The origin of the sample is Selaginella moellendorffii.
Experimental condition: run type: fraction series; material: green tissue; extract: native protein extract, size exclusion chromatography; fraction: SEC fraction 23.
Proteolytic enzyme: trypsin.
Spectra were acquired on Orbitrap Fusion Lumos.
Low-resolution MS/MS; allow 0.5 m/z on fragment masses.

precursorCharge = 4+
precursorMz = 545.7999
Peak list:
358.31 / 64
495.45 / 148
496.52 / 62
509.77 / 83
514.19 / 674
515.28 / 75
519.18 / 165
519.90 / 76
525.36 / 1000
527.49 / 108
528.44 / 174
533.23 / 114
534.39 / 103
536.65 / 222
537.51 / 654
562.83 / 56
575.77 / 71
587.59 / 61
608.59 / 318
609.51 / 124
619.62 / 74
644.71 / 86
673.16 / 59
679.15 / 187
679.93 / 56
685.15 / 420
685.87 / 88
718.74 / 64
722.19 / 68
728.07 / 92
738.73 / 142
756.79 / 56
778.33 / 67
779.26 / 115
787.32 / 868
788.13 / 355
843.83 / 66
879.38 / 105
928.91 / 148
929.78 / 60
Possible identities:
1. KPVVAIPGMNHAQVSHGVPNK (prob. 99%)
Modifications: none; Formula: C96H158N30O26S; Error: +0.9 ppm; Matched intensity: 60%; Backbone bonds with an ion: 11 of 20; Protein match: Alpha/beta hydrolase fold-5 domain-containing protein (SELMODRAFT_442248, D8RRZ8); Protein positions: 217-237; Taxon: Selaginella moellendorffii; Residues the ladder does not order: P2-V3, P7-M9, A12-V14, S15-H16, G17-V18, P19-K21
Ion assignments:
y3 358.31
b5 495.45
b5 M+1 496.52
y5 514.19
y5 M+1 515.28
y10++ 519.18
y15+++ 525.36
y11++ 587.59
b6 or b12++ 608.59
y18+++ 619.62
y12++ 644.71
y20+++ 685.15
b14++ 722.19
y14++ or y7 738.73
y15++ 787.32
y16++ 843.83
y17++ 879.38
y18++ 928.91